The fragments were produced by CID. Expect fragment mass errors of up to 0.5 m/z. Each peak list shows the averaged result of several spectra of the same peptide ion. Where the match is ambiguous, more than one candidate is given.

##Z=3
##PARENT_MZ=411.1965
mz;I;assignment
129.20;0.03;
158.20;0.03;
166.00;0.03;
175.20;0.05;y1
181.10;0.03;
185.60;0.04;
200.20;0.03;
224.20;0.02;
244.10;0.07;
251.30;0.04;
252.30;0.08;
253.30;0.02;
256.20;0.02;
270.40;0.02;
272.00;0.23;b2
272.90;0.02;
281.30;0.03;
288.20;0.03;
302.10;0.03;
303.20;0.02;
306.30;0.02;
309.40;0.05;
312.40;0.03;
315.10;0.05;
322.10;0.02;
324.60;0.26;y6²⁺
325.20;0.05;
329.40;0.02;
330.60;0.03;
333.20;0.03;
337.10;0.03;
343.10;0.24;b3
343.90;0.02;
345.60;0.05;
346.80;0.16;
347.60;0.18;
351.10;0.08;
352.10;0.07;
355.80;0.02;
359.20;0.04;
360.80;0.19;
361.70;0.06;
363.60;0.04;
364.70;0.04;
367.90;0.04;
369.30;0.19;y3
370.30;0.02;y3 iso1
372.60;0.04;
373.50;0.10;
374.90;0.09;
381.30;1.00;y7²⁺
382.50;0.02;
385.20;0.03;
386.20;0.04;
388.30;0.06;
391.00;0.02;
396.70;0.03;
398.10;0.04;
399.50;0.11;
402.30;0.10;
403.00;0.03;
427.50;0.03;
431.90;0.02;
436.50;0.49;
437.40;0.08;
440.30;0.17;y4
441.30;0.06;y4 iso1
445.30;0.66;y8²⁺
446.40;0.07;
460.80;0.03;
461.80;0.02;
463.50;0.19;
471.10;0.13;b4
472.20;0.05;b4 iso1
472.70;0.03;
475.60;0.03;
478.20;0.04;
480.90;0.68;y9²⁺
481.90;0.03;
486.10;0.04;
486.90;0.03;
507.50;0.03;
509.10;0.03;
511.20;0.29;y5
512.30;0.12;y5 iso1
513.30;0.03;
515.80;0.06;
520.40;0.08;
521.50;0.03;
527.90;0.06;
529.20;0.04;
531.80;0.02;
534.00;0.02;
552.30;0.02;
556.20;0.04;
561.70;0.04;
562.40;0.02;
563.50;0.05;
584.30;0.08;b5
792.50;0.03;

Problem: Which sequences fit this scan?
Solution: Q(-17.03)C(+57.02)AQLHAAGHR, 99%

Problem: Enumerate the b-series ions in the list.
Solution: b2, b3, b4 and b5.

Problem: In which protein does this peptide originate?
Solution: Glutamate 5-kinase (proB, P0A7B5), residues 34 to 44.

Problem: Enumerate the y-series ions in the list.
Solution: y1, y3, y4, y5, y6, y7, y8 and y9.